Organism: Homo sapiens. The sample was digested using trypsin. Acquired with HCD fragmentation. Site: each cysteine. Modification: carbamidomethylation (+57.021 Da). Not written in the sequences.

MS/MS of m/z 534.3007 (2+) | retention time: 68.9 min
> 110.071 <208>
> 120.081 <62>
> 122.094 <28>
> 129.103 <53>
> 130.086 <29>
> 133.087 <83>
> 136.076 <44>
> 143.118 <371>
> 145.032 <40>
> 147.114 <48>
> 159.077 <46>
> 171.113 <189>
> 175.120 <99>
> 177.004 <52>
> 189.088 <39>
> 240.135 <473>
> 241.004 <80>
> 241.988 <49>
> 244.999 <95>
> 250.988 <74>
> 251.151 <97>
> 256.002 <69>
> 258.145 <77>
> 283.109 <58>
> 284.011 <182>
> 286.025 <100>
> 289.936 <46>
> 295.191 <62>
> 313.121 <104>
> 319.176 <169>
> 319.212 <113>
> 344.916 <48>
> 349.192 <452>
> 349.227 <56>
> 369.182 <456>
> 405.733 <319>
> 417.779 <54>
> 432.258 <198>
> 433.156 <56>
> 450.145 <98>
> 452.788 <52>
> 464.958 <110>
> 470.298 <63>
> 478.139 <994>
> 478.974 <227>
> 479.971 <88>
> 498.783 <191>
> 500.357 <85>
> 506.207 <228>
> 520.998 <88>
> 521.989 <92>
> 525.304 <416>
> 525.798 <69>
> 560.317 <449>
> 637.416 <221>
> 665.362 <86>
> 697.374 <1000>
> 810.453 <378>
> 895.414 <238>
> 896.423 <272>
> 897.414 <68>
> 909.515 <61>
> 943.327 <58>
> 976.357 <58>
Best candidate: ASVLHQLGSR, near certain
Modified residues: none | Chemical formula: C45H78N16O14 | Mass error: -1.4 ppm | Explained intensity: 49% | Bonds covered: 8 of 9 | Residues the ladder does not order: G8-S9
Annotated peaks: 110.071 = immonium H; 143.118 = int LG-28; 159.077 = b2; 171.113 = int LG; 175.120 = y1; 240.135 = b3-18; 251.151 = int LH; 258.145 = b3; 319.176 = y3; 349.192 = y6^2; 405.733 = y7^2; 432.258 = y4; 498.783 = y9^2; 525.304 = prec-18^2; 560.317 = y5; 697.374 = y6; 810.453 = y7